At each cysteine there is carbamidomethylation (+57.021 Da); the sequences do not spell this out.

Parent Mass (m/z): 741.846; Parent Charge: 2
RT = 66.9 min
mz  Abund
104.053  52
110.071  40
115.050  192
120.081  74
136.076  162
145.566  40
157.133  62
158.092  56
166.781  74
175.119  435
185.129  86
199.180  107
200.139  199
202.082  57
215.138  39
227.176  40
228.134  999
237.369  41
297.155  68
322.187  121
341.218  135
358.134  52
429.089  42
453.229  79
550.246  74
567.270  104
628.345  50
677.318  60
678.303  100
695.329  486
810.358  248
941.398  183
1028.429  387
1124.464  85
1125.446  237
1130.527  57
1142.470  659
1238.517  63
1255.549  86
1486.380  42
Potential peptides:
  [+43.0058]-ALINSMDQNMFR [near certain]
Modifications: carbamylation on the N-terminus | Formula: C61H99N19O20S2 | Calculated monoisotopic mass: 1481.6755 Da | Matched intensity: 85% | Cleavages seen: 11 of 11 | Protein: Protein kinase C theta type (PRKCQ, Q04759) | Neutral mass: 1481.677 Da
Explained peaks:
immonium M	104.053
b1+	115.050
immonium F	120.081
y1-NH3+	158.092
y1+	175.119
internal-LI-CO	199.180
a2+	200.139
internal-NS	202.082
internal-LI	227.176
b2+	228.134
y2+	322.187
b3+	341.218
internal-DQN	358.134
y3+	453.229
y4-NH3+	550.246
y4+	567.270
y5-NH3+	678.303
y5+	695.329
y6+	810.358
y7+	941.398
y8+	1028.429
y9-H2O+	1124.464
y9-NH3+	1125.446
y9+	1142.470
y10+	1255.549

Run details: The sample was obtained from Homo sapiens. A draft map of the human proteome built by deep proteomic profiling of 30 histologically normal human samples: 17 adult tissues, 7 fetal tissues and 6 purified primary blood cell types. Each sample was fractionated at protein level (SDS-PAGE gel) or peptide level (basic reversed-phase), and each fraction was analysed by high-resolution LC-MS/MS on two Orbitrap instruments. Sample details: clinical group: histologically normal; time: adult; material: CD4+ T cells; extract: basic reversed-phase peptide fractionation; method: basic reversed-phase fractionation, LTQ Orbitrap Velos; fraction: 20. Cleaved with trypsin. Fragmentation | HCD.